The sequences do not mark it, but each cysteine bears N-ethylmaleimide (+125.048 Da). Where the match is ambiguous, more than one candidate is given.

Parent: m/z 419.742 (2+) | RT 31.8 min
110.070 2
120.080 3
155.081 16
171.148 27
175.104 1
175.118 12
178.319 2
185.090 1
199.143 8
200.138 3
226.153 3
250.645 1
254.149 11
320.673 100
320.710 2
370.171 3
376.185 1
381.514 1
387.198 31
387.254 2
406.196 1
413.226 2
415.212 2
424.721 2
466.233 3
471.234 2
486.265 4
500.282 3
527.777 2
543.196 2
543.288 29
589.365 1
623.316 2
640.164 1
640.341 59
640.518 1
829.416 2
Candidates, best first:
1. VVPGVPDR 99%
PTMs: none
Molecular formula: C37H63N11O11
Calculated mass: 837.4709 Da
Explained intensity: 87%
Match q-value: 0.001
Observed mass: 837.469 Da
Stretches of unproven order: P6-D7
Peak annotations:
ion	m/z
y1	175.118
y3	387.198
y4	486.265
y5	543.288
y6	640.341
y6 2+	320.673
b2	199.143
y3-NH3	370.171
y6-NH3	623.316
a2	171.148
internal PG	155.081
internal VPG	254.149

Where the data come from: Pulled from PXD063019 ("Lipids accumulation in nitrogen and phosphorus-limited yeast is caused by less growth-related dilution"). The study's record names Yarrowia lipolytica and Rhodotorula toruloides. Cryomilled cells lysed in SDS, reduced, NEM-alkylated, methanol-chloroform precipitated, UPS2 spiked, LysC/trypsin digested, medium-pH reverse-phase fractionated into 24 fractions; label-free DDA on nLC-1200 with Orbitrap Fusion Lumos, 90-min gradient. The sample: strain: IFO0880; material: cells; method: label-free data-dependent acquisition, Orbitrap Fusion Lumos. The digesting enzyme was trypsin. Fragmentation | HCD.